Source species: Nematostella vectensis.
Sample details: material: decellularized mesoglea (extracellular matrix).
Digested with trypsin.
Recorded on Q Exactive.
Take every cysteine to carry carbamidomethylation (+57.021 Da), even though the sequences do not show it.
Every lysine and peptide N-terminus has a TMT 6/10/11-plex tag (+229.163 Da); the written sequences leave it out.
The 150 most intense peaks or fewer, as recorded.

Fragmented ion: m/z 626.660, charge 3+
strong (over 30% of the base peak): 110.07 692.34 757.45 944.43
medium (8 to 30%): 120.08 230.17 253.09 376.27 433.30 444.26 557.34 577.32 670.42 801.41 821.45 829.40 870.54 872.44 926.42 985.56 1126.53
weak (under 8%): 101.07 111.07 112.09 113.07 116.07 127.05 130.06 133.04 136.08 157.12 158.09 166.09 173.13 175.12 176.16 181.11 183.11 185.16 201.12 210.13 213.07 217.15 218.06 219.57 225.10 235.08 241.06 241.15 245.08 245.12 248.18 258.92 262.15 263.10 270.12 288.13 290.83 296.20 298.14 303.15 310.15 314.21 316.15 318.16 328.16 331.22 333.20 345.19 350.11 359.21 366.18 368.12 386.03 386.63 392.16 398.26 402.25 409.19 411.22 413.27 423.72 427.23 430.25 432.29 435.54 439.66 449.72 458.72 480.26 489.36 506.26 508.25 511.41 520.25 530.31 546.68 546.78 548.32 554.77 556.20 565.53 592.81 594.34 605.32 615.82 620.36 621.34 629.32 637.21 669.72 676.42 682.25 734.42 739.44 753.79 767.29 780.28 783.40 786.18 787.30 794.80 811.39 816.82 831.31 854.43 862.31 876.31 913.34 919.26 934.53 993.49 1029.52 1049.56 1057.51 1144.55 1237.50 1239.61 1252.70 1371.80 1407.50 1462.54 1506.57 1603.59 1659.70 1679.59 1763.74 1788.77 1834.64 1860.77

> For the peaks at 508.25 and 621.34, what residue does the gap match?
The residue mass of leucine or isoleucine (L/I) is 113.08, which matches the gap of 113.09.

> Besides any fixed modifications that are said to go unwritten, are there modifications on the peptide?
Yes, the following: oxidation on M12.

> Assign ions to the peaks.
944.43 b6 | 110.07 imm. H | 692.34 b4 | 757.45 y7-CH4SO | 829.40 b5 | 1126.53 b8-H2O | 870.54 y8-CH4SO | 253.09 internal-DH | 557.34 y5-CH4SO | 801.41 a5 | 230.17 intact tag | 120.08 imm. F | 577.32 b3 | 670.42 y6-CH4SO | 444.26 y4-CH4SO | 821.45 y7 | 926.42 b6-H2O | 985.56 y9-CH4SO | 175.12 y1 | 430.25 b2 | 1144.55 b8 | 1057.51 b7 | 621.34 y5 | 1029.52 a7 | 359.21 b1 | 811.39 b5-H2O | 508.25 y4 | 201.12 internal-IS | 245.12 y2-NH3 | 111.07 imm. H iso1 | 314.21 internal-ISL | 934.53 y8 | 262.15 y2 | 1239.61 b9-H2O | 158.09 y1-NH3 | 734.42 y6 | 345.19 y3-CH4SO | 368.12 internal-DHD | 225.10 internal-DH-CO | 112.09 imm. R-NH3 | 409.19 y3 | 331.22 a1 | 183.11 internal-IS-H2O | 1049.56 y9 | 520.25 b7-H2O 2+ | 173.13 internal-IS-CO | 316.15 internal-DIS | 298.14 internal-DIS-H2O | 296.20 internal-ISL-H2O | 629.32 b9 2+ | 263.10 internal-FD | 366.18 internal-HDI | 413.27 internal-SLIV | 605.32 precursor-CH4SO 3+ | 392.16 y3-NH3 | 402.25 a2

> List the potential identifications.
EAFDHDISLIVM[+15.9949]SR, probability 0.99

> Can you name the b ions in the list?
b1, b2, b3, b4, b5, b6, b7, b8 and b9.

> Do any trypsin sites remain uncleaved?
Zero missed sites.

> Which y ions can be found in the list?
y1, y2, y3, y4, y5, y6, y7, y8 and y9.